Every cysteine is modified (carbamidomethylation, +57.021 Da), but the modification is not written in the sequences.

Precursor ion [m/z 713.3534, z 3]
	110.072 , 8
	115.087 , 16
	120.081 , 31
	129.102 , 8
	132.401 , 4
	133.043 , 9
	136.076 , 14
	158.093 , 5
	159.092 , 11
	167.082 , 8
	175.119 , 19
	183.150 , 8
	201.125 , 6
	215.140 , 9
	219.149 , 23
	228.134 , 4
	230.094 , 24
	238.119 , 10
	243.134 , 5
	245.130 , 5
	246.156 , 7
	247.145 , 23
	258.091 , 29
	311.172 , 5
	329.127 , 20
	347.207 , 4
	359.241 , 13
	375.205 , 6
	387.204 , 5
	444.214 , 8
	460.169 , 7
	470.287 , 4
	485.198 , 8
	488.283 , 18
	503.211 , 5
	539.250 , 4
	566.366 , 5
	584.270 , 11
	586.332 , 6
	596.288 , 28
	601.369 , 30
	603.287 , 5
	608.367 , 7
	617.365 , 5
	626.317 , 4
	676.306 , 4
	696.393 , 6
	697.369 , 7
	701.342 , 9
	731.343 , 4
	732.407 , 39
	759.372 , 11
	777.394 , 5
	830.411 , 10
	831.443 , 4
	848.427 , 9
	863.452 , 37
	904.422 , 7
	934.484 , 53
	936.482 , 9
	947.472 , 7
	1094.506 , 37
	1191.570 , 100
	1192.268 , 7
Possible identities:
1) VFVGATDSAVPCAMMLELAR, 0.99
Modified residues: only the fixed ones
Calculated mass: 2137.0370 Da
Explained intensity: 71%
Bond coverage: 11 of 19
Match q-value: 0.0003
From protein: Glutaminyl-peptide cyclotransferase (QPCT, Q16769)
Residues: 153-172
Observed mass: 2137.038 Da
Ion assignments:
1191.570 y10
934.484 y8
732.407 y6
1094.506 y9
863.452 y7
120.081 imm(F)
601.369 y5
258.091 internal PC
596.288 y10^2
230.094 internal PC-CO
219.149 a2
247.145 b2
329.127 internal PCA
175.119 y1
488.283 y4
359.241 y3
759.372 b8-H2O
830.411 b9-H2O
133.043 imm(C(cam))
215.140 internal LE-CO
460.169 internal PCAM
246.156 y2
375.205 internal FVGA
243.134 internal LE
245.130 internal ML
158.093 y1-NH3
539.250 y9-NH3^2
228.134 internal VGA

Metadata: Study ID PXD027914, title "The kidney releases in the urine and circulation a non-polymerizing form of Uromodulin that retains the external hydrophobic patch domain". Source species: Homo sapiens. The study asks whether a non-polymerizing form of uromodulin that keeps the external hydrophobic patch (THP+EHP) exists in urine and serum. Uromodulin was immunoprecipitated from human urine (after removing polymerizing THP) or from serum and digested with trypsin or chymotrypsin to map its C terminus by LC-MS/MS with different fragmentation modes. Experimental condition: material: urine; method: Orbitrap Exploris 480, FAIMS 3 compensation voltages, 180 min gradient. Digestion protease: trypsin. The data were collected using HCD fragmentation.